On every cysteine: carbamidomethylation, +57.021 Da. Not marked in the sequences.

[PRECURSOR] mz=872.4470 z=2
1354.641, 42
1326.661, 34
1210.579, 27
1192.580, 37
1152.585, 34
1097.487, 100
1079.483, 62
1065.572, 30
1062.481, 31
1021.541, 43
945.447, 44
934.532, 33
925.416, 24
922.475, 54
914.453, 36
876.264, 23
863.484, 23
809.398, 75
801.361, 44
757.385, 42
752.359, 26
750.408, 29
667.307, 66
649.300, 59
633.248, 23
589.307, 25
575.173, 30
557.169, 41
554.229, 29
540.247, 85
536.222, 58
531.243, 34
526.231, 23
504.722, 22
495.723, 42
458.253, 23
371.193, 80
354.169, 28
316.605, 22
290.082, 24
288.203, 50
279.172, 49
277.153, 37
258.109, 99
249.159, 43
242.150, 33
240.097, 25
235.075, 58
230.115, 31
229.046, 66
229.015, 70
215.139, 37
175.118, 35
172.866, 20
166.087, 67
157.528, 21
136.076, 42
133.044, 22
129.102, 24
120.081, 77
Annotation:
| m/z | ion |
|---|---|
| 175.12 | y1 |
| 288.20 | y2 |
| 750.41 | y6 |
| 934.53 | y8 |
| 1065.57 | y9 |
| 1354.64 | y11 |
| 277.15 | b2 |
| 249.16 | a2 |
| 133.04 | imm. C(cam) |
| 136.08 | imm. Y |
Candidate peptides: {"LYICEMALALDYLR": "99%"}
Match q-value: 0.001 | Source protein: Serine/threonine-protein kinase 32C (STK32C, Q86UX6) | Protein positions: 195-208 | Organism: Homo sapiens | Observed mass: 1742.879 Da

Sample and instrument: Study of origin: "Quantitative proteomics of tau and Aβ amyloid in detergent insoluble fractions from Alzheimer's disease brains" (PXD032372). Organism(s): Homo sapiens. Experimental condition: material: frontal cortex; clinical group: Alzheimer's disease. The peptides result from digestion with trypsin. The spectra come from Orbitrap Eclipse, and fragmentation was by HCD.